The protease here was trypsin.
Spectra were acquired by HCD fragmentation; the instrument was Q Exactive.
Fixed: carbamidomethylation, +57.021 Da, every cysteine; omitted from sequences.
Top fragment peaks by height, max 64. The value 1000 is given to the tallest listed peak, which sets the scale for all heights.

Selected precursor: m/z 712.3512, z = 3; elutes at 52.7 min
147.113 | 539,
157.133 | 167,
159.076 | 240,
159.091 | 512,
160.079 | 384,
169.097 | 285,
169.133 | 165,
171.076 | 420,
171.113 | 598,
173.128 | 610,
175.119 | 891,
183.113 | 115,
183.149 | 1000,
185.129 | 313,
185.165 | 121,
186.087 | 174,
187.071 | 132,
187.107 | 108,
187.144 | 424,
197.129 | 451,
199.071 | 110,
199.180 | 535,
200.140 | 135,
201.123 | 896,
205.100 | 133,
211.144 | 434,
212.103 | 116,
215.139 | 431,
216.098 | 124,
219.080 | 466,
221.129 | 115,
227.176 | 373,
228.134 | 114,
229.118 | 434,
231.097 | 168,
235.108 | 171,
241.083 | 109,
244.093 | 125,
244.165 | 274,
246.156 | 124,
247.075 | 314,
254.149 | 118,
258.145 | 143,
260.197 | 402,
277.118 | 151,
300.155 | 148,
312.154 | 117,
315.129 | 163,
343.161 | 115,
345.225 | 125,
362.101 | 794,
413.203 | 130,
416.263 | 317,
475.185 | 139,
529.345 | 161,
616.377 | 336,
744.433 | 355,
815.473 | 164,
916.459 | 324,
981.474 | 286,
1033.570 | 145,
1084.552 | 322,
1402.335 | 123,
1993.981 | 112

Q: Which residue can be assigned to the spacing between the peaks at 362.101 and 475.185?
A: The gap comes to 113.084. The residue that fits is leucine or isoleucine (L/I), residue mass 113.084.

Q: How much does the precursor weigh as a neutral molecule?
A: That works out to 2134.032 Da: (m/z − 1.00728) × 3.

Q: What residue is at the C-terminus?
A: R = arginine.

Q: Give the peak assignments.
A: 175.12: y1 +R | 246.16: y2 +A | 345.23: y3 +V | 416.26: y4 +A | 529.35: y5 +I | 616.38: y6 +S | 744.43: y7 +Q | 815.47: y8 +A | 1033.57: y10 +FA | 247.08: b2 +DM | 362.10: b3 +D | 475.19: b4 +L | 219.08: a2 | 315.13: int(EAN)

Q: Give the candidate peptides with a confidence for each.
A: DMDLIEANEAFAAQSIAVAR
How sure: confident
Close rivals: none close

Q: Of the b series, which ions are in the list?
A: b2, b3 and b4.

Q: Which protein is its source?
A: Acetyl-CoA acetyltransferase (DWZ31_01890, A0A415U029, Roseburia intestinalis), residues 311 to 330 (other genes whose proteins hold it: 3).